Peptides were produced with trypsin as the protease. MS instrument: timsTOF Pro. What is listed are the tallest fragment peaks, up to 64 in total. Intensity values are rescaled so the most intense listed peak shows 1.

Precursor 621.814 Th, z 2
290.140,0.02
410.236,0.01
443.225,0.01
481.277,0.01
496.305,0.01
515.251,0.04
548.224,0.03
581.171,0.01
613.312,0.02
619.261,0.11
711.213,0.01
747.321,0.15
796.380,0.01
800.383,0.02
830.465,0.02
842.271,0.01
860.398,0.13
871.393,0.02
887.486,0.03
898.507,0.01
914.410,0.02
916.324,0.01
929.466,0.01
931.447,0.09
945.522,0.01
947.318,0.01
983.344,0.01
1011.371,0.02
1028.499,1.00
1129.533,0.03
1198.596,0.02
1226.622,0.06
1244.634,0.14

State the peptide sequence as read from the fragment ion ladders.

The precursor is at m/z 621.814, its charge is 2+, and its neutral mass is 1241.613 Da.

y series (read from the C-terminus; start 19.018, water plus a proton):
y2 290.140: +271.122 = a gap that could be D + R
y4 548.224: +258.084 = a mass that would fit E + E
y5 619.261: +71.037 = A
y6 747.321: +128.060 = Q
y7 860.398: +113.077 = L/I
y8 931.447: +71.049 = A
y9 1028.499: +97.052 = P
y10 1129.533: +101.034 = T
The last y ion falls 113.09 short of MH+, which corresponds to L/I

So far the sequence reads LTPALQA[258.084][271.122], with masses in place of the unread parts. L is written for L/I.

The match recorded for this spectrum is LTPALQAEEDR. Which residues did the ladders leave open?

258.084: EE, 258.085 by calculation
271.122: DR, 271.128 by calculation
The peptide's calculated mass is 1241.625 Da.

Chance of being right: 0.99
Explained peaks:
* 290.14 = y2
* 410.24 = int. PALQ
* 496.31 = b5
* 548.22 = y4
* 613.31 = prec-17^2+
* 619.26 = y5
* 747.32 = y6
* 860.40 = y7
* 914.41 = y8-17
* 931.45 = y8
* 1028.50 = y9
* 1129.53 = y10